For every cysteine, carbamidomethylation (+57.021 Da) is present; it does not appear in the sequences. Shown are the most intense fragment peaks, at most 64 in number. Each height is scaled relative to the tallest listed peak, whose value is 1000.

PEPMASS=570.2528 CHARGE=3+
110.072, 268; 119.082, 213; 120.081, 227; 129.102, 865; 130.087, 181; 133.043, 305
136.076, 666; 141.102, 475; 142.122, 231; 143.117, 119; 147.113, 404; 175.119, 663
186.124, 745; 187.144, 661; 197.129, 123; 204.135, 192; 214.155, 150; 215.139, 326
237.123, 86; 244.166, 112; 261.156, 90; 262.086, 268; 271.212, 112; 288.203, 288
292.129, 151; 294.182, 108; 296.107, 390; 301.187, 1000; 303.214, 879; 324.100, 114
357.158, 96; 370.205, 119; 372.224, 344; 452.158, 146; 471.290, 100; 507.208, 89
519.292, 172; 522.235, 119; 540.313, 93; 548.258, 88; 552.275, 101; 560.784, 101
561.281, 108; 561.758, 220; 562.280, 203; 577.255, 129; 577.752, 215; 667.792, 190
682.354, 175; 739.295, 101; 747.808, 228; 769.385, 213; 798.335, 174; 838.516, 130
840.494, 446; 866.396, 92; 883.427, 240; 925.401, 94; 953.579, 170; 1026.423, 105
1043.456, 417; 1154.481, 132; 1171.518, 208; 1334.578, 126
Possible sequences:
#1 ITCYQCNSYTDKR (99%)
Modifications: only the fixed ones
Elemental formula: C70H109N21O25S2
Explained intensity: 49%
Bond coverage: 11 of 12
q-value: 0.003
From protein: Protein quiver (GEV33_008142, A0A8J6HHU1)
Species: Tenebrio molitor
Observed mass: 1707.737 Da
Fragment assignments: 303.214 (y2+) | 136.076 (Y immonium) | 175.119 (y1+) | 187.144 (a2+) | 1043.456 (y8+) | 296.107 (CY-CO internal) | 215.139 (b2+) | 133.043 (C(cam) immonium) | 262.086 (TC internal) | 883.427 (y7+) | 747.808 (y11++) | 577.752 (y9-NH3++) | 769.385 (y6+) | 1171.518 (y9+) | 667.792 (y10++) | 682.354 (y5+) | 798.335 (y12++) | 519.292 (y4+) | 292.129 (YQ internal) | 452.158 (CYQ internal) | 1154.481 (y9-NH3+) | 577.255 (y9-H2O++) | 1334.578 (y10+) | 197.129 (b2-H2O+) | 522.235 (y8++) | 324.100 (CY internal) | 1026.423 (y8-NH3+) | 739.295 (y11-NH3++) | 357.158 (b3-H2O+) | 866.396 (y7-NH3+)

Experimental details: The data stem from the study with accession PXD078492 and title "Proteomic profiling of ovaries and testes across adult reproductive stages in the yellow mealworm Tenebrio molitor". In terms of species, the sample is from Tenebrio molitor. Conditions of this sample: material: ovary; time: 1 days post-eclosion. The peptides come from proteins digested with trypsin. The instrument was Q Exactive HF, and the fragmentation method was HCD.